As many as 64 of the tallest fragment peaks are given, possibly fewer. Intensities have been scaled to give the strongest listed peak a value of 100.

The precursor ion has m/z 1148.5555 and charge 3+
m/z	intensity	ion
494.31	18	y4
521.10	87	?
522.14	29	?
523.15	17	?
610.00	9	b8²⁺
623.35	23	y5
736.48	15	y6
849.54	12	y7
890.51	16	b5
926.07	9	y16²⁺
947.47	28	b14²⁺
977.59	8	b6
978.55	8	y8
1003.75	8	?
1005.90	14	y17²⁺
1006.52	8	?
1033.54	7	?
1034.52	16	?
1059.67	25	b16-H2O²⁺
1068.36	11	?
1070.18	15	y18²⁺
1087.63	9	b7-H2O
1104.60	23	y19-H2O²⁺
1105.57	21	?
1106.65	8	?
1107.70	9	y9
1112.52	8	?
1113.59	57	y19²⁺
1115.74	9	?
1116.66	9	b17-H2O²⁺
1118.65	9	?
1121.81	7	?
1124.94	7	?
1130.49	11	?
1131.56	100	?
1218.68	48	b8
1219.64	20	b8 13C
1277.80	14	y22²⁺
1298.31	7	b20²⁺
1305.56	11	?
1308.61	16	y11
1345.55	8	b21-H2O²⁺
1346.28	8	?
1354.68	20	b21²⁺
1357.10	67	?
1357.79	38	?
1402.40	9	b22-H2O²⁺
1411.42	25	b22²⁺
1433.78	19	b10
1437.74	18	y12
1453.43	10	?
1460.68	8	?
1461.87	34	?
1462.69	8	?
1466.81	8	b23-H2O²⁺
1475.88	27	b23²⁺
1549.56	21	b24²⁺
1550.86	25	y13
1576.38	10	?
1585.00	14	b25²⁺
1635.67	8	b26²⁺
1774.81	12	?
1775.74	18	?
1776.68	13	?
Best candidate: [TMTpro]-SQELQSQISQC[Carbamidomethyl]N[Deamidated]NALENSEELLEFATR 0.55; else [TMTpro]-SQELQSQISQC[Carbamidomethyl]NN[Deamidated]ALENSEELLEFATR 0.40
Localization is not certain.
Protein: FSD1-like protein (FSD1L, Q9BXM9); Position in protein: 109-135; Organism: Homo sapiens; Precursor neutral mass: 3442.645 Da

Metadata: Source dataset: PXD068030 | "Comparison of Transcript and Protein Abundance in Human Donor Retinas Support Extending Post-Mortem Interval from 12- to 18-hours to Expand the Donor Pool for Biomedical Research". The sample is from Homo sapiens. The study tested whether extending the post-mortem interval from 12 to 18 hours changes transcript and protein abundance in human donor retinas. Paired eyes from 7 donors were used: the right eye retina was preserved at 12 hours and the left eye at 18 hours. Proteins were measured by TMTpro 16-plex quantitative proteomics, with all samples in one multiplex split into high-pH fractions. Experimental condition: material: retina (macular punch inferior to fovea); mixed in multiplex: post-mortem interval 12 h and 18 h, 7 donors; fraction: high pH fraction 20% acetonitrile. Protease for the digest: trypsin. MS/MS on Orbitrap Eclipse, fragmentation by CID. Fragments were measured at unit resolution, so match them within 0.5 m/z.